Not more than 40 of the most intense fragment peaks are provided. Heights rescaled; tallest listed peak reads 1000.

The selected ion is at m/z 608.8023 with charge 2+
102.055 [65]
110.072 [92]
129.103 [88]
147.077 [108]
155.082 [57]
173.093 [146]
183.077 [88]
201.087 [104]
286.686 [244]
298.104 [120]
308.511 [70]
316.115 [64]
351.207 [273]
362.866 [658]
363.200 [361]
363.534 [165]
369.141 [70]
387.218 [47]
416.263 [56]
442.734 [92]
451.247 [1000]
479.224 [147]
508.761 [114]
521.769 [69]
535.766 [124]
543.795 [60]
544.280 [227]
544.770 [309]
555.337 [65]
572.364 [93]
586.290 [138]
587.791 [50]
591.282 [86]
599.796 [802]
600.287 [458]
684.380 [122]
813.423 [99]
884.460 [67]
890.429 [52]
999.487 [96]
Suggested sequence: EADAEERRLQ - firm
Modifications: none; Formula: C48H81N17O20; Theoretical neutral mass: 1215.5844 Da; Explained intensity: 64%; Backbone bonds with an ion: 8 of 9; Protein's organism: Mus musculus; Observed mass: 1215.590 Da
Annotation:
mz,ion
102.06,a1+
147.08,y1+
173.09,a2+
183.08,b2-H2O+
201.09,b2+
298.10,b3-H2O+
316.12,b3+
351.21,y5++
369.14,b4-H2O+
416.26,y3+
442.73,y7-NH3++
451.25,y7++
479.22,b8++
508.76,y8++
535.77,b9++
544.28,y9++
555.34,y4-NH3+
572.36,y4+
599.80,parent-H2O++
600.29,parent-NH3++
684.38,y5-NH3+
813.42,y6-NH3+
884.46,y7-NH3+
999.49,y8-NH3+

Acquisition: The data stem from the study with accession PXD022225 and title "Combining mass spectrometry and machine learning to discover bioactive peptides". This sample is of Mus musculus origin. Sample conditions: material: brain; strain: C57BL/KS; genotype: Lepr db/+; health: lean control; time: age 15 weeks. The peptides went into the measurement without being digested by a protease. Precursor fragmentation: HCD.